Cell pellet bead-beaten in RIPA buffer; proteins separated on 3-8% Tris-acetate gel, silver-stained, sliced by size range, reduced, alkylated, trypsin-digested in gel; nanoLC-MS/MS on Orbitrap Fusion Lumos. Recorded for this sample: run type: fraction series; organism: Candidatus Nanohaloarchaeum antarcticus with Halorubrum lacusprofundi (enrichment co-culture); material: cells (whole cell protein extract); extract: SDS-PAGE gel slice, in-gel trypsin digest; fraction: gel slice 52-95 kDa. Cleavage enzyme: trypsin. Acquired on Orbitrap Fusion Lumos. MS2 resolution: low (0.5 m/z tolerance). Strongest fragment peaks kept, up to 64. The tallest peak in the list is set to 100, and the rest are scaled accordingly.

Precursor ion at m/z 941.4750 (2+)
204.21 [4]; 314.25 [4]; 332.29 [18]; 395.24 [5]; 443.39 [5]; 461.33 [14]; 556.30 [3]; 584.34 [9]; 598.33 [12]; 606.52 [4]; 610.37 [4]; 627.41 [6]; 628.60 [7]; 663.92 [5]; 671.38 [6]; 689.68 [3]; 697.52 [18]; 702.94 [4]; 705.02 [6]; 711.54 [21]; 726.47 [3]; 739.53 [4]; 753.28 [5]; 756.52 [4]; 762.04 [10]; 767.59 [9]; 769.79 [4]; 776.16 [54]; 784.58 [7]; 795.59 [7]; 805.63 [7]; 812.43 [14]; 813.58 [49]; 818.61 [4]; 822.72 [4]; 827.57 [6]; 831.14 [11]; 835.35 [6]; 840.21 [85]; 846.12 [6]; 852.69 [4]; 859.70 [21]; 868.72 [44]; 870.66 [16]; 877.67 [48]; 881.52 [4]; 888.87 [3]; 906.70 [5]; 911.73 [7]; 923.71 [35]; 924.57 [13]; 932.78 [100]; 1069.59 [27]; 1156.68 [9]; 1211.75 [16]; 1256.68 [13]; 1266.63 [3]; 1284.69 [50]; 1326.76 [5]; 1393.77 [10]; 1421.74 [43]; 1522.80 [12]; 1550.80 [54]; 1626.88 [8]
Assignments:
* 204.21 = y2
* 332.29 = y3
* 461.33 = y4
* 598.33 = y5
* 726.47 = y6
* 813.58 = y7
* 1211.75 = y10
* 606.52 = y10(2+)
* 1326.76 = y11
* 663.92 = y11(2+)
* 1626.88 = y15
* 870.66 = y16(2+)
* 556.30 = b7
* 671.38 = b8
* 827.57 = b9
* 1069.59 = b11
* 1156.68 = b12
* 1284.69 = b13
* 1421.74 = b14
* 711.54 = b14(2+)
* 1550.80 = b15
* 776.16 = b15(2+)
* 840.21 = b16(2+)
* 868.72 = b17(2+)
* 314.25 = y3-H2O
* 443.39 = y4-H2O
* 795.59 = y7-H2O
* 1266.63 = b13-H2O
* 831.14 = b16-H2O(2+)
* 859.70 = b17-H2O(2+)
* 1256.68 = a13
* 1393.77 = a14
* 1522.80 = a15
* 932.78 = prec-H2O(2+)
Possible identities:
1. AALGGGEDRIESQHEKGK: near certain
PTMs: none; Formula: C77H128N26O29; Precursor mass error: +0.7 ppm; Intensity explained: 74%; Precursor neutral mass: 1880.935 Da